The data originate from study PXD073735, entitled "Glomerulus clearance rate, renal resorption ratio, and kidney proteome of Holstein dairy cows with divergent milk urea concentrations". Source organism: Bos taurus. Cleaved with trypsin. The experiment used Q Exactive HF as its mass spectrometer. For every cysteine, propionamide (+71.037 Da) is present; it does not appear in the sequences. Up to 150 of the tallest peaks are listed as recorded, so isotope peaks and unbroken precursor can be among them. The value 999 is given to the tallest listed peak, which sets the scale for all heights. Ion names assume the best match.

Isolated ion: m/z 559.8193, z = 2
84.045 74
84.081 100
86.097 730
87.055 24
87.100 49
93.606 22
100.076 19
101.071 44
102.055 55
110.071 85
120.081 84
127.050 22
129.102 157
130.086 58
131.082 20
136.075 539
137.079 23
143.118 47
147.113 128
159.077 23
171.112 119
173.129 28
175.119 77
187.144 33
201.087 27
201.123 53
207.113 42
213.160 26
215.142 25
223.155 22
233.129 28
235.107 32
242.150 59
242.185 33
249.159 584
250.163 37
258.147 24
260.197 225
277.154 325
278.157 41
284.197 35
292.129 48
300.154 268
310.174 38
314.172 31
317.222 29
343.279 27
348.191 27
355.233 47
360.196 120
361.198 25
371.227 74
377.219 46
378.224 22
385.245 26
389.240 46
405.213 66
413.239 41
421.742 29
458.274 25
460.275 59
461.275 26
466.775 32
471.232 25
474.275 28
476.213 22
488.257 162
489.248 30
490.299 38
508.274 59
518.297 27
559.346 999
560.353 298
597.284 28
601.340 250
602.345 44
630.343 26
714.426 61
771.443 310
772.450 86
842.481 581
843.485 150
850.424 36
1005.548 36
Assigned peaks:
175.12: y(1)
360.20: y(3)
488.26: y(4)
601.34: y(5)
714.43: y(6)
771.44: y(7)
842.48: y(8)
421.74: y(8)^2
1005.55: y(9)
277.15: b(2)
348.19: b(3)
405.21: b(4)
518.30: b(5)
471.23: y(4)-NH3
249.16: a(2)
377.22: a(4)
490.30: a(5)
143.12: int(GL-CO)
171.11: int(GL)
207.11: int(YA-CO)
235.11: int(YA)
242.15: int(IQ)
284.20: int(GLI)
292.13: int(YAG)
355.23: int(LIQ)
84.05: Imm-Q-NH3
86.10: Imm-L/I
101.07: Imm-Q
136.08: Imm-Y
87.10: Imm-L/I iso1
137.08: Imm-Y iso1
250.16: a(2) iso1
278.16: b(2) iso1
361.20: y(3) iso1
378.22: a(4) iso1
602.35: y(5) iso1
772.45: y(7) iso1
843.49: y(8) iso1
Candidates, best first:
  LYAGLIQGQR: 0.99
Mods: none
Calculated mass: 1117.6244 Da
Intensity explained: 59%
Bonds covered: 8 of 9
Protein: MMAA protein (MMAA, A6QQI8)
Location: 91-100
Organism: Bos taurus
Neutral mass: 1117.624 Da